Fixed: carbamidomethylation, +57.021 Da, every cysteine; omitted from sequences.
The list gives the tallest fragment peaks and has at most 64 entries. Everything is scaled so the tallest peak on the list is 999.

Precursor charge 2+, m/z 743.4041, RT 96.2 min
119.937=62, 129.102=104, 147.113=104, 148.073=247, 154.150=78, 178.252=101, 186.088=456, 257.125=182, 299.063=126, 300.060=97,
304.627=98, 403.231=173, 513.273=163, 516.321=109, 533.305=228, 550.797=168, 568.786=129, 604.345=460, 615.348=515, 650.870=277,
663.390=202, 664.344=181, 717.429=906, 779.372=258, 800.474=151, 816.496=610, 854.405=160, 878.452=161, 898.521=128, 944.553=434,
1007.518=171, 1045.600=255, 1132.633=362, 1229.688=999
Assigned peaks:
186.088,b2
257.125,b3
533.305,y5
604.345,y6
615.348,y12^2
650.870,y13^2
717.429,y7
816.496,y8
944.553,y9
1045.600,y10
1132.633,y11
1229.688,y12
Leading candidate: ANAPSTQVIASALSR - 99%
Calculated mass: 1484.7947 Da
Mass error: -0.7 ppm
Intensity explained: 64%
Backbone bonds with an ion: 9 of 14
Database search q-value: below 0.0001
Protein match: Intermediate filament protein ifp-1 (ifp-1, Q09501)
Position in protein: 372-386
Protein's organism: Caenorhabditis elegans
Observed mass: 1484.794 Da
Residues whose order the peaks leave open: A1-N2, S11-R15

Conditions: Sample source (organism): Caenorhabditis elegans. Experimental condition: material: whole body; genotype: wild type; treatment: Escherichia coli OP50 (control); time: 12 h post L4 (young adult); medium: peptone-free medium plates. Digested with trypsin. The peptide ions were fragmented by HCD; the mass spectrometer was Orbitrap Fusion Lumos.